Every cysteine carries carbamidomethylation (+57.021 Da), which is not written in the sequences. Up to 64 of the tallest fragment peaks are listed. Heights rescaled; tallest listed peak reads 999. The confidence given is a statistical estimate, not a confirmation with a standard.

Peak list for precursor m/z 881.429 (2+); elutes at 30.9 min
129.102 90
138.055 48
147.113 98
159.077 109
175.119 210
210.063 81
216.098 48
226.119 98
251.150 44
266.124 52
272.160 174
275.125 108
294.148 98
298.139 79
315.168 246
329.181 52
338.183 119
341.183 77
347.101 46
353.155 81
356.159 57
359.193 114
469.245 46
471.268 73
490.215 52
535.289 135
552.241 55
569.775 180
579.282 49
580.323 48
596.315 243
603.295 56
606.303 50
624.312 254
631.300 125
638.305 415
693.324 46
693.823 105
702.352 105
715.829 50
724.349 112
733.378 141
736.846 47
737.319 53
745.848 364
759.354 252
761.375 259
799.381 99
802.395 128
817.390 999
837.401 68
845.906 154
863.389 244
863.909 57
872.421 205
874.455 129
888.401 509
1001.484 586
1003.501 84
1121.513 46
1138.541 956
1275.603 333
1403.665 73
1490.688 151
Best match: SAISQHHIEQCRPQA 0.99
Modifications: only the fixed ones
Calculated monoisotopic mass: 1760.8376 Da
Explained intensity: 71%
Bonds covered: 11 of 14
Taxon: Caenorhabditis elegans
Precursor neutral mass: 1760.843 Da
Order not shown by the fragments: S1-A2, P13-A15
Marked peaks: 315.168: y3 +PQA; 471.268: y4 +R; 631.300: y5 +C; 759.354: y6 +Q; 888.401: y7 +E; 1001.484: y8 +I; 1138.541: y9 +H; 569.775: y9++; 1275.603: y10 +H; 638.305: y10++; 1403.665: y11 +Q; 1490.688: y12 +S; 745.848: y12++; 802.395: y13++ +I; 159.077: b2 +SA; 272.160: b3 +I; 359.193: b4 +S; 624.312: b6 +QH; 761.375: b7 +H; 874.455: b8 +I; 1003.501: b9 +E; 724.349: b12++ +QCR; 298.139: y3-NH3; 1121.513: y9-NH3; 693.324: y11-H2O++; 693.823: y11-NH3++; 736.846: y12-H2O++; 341.183: b4-H2O; 469.245: b5-H2O; 606.303: b6-H2O; 715.829: b12-NH3++; 596.315: a6; 733.378: a7; 872.421: precursor-H2O++; 216.098: internal SQ; 226.119: internal PQ; 251.150: internal HI; 266.124: internal QH; 275.125: internal HH; 329.181: internal ISQ; 353.155: internal SQH; 490.215: internal SQHH

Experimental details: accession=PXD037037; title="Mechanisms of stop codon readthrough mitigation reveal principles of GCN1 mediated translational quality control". The study's record names Caenorhabditis elegans and Homo sapiens. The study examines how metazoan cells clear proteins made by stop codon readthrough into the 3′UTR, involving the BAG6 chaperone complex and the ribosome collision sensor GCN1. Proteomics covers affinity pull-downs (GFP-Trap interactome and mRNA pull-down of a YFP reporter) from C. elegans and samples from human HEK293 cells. Proteins were digested with trypsin. Instrument and fragmentation method: Q Exactive HF, HCD.